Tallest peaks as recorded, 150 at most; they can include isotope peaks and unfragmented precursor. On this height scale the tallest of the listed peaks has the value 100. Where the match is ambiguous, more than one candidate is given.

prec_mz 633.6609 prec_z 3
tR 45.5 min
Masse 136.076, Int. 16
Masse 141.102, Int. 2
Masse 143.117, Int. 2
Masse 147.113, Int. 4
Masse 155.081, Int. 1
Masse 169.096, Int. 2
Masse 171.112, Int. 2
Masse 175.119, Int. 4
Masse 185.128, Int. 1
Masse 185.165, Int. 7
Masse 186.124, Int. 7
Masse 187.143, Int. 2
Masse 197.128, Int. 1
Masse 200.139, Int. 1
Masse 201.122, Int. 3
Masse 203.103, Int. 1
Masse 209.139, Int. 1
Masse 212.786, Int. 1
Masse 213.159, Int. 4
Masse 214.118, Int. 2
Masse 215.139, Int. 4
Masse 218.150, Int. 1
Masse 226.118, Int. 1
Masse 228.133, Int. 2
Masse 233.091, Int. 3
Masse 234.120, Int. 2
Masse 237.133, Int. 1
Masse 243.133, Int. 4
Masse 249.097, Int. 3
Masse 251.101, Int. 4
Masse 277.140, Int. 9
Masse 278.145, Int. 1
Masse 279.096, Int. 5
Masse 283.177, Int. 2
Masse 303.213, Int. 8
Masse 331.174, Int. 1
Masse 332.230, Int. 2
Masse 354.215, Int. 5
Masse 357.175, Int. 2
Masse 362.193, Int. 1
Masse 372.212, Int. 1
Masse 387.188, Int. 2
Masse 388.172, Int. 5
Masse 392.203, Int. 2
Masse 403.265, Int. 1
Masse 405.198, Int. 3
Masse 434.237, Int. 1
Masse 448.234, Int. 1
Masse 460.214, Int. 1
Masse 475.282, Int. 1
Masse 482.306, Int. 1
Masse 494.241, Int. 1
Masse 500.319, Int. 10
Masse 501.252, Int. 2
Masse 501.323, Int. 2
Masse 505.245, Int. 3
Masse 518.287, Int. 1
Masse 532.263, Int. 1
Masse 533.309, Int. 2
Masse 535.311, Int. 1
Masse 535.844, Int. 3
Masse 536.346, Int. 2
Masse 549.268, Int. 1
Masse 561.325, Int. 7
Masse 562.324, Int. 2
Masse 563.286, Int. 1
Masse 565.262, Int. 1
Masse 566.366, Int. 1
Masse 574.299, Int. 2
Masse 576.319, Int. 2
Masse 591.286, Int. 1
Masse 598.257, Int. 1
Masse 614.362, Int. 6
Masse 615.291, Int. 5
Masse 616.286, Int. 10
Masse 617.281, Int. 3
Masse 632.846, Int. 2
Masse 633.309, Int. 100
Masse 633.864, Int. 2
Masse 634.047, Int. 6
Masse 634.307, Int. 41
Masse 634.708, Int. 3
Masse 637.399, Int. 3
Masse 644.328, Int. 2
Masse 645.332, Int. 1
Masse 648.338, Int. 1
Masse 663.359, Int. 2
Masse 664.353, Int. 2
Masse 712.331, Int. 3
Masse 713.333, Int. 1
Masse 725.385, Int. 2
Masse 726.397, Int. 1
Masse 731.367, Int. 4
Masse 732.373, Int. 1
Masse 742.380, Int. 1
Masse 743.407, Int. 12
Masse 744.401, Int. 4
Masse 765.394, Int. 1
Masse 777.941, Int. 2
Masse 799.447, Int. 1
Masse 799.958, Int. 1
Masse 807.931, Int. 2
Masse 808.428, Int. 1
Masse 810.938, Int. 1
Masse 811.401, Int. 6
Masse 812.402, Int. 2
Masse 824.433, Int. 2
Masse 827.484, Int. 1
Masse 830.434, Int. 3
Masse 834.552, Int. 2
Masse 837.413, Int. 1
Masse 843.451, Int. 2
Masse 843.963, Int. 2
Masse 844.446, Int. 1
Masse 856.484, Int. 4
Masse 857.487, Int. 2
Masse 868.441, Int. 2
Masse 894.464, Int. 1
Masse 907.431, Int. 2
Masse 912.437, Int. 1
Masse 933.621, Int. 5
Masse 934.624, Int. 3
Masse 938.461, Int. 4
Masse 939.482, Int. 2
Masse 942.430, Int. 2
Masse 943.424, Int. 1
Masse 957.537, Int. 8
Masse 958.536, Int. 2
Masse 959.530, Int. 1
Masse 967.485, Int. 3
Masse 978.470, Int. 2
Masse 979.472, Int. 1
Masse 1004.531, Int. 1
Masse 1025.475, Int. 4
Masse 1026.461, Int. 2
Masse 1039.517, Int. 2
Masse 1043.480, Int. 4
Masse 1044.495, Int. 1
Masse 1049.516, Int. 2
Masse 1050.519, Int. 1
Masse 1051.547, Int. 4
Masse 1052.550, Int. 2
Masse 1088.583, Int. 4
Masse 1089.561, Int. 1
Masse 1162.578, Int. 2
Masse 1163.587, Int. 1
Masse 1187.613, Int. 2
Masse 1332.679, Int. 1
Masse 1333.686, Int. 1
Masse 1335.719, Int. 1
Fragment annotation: 136.076 = imm. Y; 743.407 = y7; 500.319 = y5; 957.537 = y9; 614.362 = y6; 811.401 = b7; 279.096 = b2; 354.215 = int(PAGK); 856.484 = y8; 1088.583 = y10; 147.113 = y1; 1043.480 = b9; 251.101 = a2; 1025.475 = b9-H2O; 712.331 = b6; 958.536 = y9 M+1; 725.385 = y7-H2O; 942.430 = b8; 1026.461 = b9-NH3; 501.323 = y5 M+1; 332.230 = y3; 857.487 = y8 M+1; 812.402 = b7 M+1; 868.441 = y16++; 357.175 = int(IEN); 403.265 = y4; 810.938 = y15++; 434.237 = int(TGKF); 226.118 = int(PAG); 713.333 = b6 M+1; 565.262 = b5; 372.212 = y7++
Top hit: YDTGKFVMTIENPAGKK
Est. probability: 0.99
Modified residues: none; Formula: C85H135N21O26S; Theoretical neutral mass: 1897.9608 Da; Intensity explained: 23%; Bonds covered: 13 of 16; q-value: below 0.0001; Source protein: Titin (Ttn, A2ASS6); Position in protein: 22629-22645; Protein's organism: Mus musculus; Order not shown by the fragments: T3-K5, G15-K16

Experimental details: Sample species: Mus musculus. Proteolysis: trypsin. Run on Q Exactive HF, fragmented with HCD.